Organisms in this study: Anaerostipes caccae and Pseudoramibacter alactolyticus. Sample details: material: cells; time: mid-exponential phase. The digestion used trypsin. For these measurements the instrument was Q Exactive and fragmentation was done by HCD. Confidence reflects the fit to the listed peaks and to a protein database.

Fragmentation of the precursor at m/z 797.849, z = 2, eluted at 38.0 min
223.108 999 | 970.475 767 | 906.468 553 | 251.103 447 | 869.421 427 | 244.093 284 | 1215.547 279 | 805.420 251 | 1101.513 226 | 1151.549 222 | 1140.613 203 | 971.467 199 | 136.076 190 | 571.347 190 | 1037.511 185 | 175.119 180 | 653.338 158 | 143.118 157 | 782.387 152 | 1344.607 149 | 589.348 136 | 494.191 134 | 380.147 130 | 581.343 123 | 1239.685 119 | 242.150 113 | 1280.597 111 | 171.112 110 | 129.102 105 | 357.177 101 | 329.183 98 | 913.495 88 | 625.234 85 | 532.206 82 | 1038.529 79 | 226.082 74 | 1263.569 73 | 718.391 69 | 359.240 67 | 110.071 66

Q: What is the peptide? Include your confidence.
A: SYENMTSEFM(+15.99)AIR
Assignment confidence: 99%

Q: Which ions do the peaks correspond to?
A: 136.076 [immonium Y] | 175.119 [y1] | 223.108 [a2] | 251.103 [b2] | 359.240 [y3] | 380.147 [b3] | 494.191 [b4] | 589.348 [y5-CH4SO] | 625.234 [b5] | 653.338 [y5] | 718.391 [y6-CH4SO] | 782.387 [y6] | 805.420 [y7-CH4SO] | 869.421 [y7] | 906.468 [y8-CH4SO] | 970.475 [y8] | 1037.511 [y9-CH4SO] | 1101.513 [y9] | 1151.549 [y10-CH4SO] | 1215.547 [y10] | 1280.597 [y11-CH4SO] | 1344.607 [y11]
Likely also present: DAGIVGLGGAGFPTHVK/2 at m/z 798.43, with 244.093 [b3] | 357.177 [b4] | 581.343 [y5] | 913.495 [y9] | 1140.613 [y12] | 1239.685 [y13]